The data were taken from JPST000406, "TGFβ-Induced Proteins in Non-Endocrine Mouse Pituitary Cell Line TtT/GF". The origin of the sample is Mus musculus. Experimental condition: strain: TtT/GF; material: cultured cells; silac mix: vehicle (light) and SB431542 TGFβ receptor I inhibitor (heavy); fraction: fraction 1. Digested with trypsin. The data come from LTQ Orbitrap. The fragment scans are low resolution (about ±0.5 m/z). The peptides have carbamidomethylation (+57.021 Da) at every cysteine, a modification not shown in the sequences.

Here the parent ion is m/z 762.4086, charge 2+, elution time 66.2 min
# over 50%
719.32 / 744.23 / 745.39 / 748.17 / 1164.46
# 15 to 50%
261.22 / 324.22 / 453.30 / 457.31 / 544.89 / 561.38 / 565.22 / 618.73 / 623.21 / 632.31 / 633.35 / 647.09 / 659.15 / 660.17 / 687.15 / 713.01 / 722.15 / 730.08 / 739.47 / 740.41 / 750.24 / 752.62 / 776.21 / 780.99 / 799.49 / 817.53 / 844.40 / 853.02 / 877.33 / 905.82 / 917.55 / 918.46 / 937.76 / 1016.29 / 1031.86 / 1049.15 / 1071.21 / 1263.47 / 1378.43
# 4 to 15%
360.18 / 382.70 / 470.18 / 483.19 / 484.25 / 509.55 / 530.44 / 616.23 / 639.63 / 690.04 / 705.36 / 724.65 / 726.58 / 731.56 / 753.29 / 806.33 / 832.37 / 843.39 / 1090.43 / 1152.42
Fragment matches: {"261.22": "b2", "324.22": "y3", "360.18": "b3", "453.30": "y4", "632.31": "y12 2+", "647.09": "b6", "730.08": "b7-H2O", "748.17": "b7", "753.29": "precursor-H2O 2+", "776.21": "y7", "877.33": "y8", "1049.15": "y10", "1071.21": "b10", "1164.46": "y11", "1263.47": "y12"}
Possible peptides:
* FIVDGDTPLIENGK[Label:13C(6)]: 99%
Chemical formula: C62[13C]6H108N16O23
Calculated mass: 1522.7975 Da
Precursor mass error: +3.4 ppm
Cleavages seen: 7 of 13
Species: Mus musculus
Residues the ladder does not order: F1-I2, G5-D6, P8-I10, N12-K14